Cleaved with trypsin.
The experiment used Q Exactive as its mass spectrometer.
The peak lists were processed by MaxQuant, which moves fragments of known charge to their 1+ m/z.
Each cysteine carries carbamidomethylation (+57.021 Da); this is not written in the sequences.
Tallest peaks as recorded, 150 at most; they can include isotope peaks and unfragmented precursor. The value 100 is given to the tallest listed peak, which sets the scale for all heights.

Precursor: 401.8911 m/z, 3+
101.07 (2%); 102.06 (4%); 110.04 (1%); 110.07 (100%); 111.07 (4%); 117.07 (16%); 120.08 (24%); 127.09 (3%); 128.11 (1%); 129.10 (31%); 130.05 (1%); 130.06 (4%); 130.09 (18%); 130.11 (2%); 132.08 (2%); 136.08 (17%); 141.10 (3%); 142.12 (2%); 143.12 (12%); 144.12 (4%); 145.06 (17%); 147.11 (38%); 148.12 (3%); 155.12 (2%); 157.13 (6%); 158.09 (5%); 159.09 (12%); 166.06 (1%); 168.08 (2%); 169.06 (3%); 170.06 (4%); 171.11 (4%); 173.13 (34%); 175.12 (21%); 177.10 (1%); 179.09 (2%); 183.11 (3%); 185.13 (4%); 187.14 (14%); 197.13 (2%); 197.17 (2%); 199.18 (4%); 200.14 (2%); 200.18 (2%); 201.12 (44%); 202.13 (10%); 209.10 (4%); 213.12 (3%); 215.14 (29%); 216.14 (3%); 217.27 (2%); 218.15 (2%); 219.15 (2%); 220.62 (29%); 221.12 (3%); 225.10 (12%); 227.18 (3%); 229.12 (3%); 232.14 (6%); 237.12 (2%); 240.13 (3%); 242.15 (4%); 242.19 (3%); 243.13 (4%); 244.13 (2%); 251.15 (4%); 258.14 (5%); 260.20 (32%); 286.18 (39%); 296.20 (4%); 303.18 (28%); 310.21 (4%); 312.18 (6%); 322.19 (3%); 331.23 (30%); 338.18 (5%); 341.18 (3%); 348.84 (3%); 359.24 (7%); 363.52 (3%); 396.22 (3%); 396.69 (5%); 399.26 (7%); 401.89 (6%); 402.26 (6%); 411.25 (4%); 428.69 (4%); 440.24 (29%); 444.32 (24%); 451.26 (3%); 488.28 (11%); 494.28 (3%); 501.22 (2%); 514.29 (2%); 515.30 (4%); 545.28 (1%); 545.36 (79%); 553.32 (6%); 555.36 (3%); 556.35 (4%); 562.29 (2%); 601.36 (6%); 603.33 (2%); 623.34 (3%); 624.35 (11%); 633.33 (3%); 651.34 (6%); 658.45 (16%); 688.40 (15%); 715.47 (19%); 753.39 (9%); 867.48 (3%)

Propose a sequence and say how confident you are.
HSLLEALHAGR (prob. 99%)

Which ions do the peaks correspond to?
imm E at 102.06, imm H at 110.07, imm H isotope at 111.07, y1-NH3 at 158.09, y1 at 175.12, y4 2+ at 220.62, y4 2+ isotope at 221.12, b2 at 225.10, y2 at 232.14, y3 at 303.18, internal ALH at 322.19, b3 at 338.18, prec 3+ at 401.89, y4 at 440.24, b4 at 451.26, y5 at 553.32, y6 at 624.35, b6-H2O at 633.33, b6 at 651.34, y7 at 753.39

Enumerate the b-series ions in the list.
b2, b3, b4 and b6.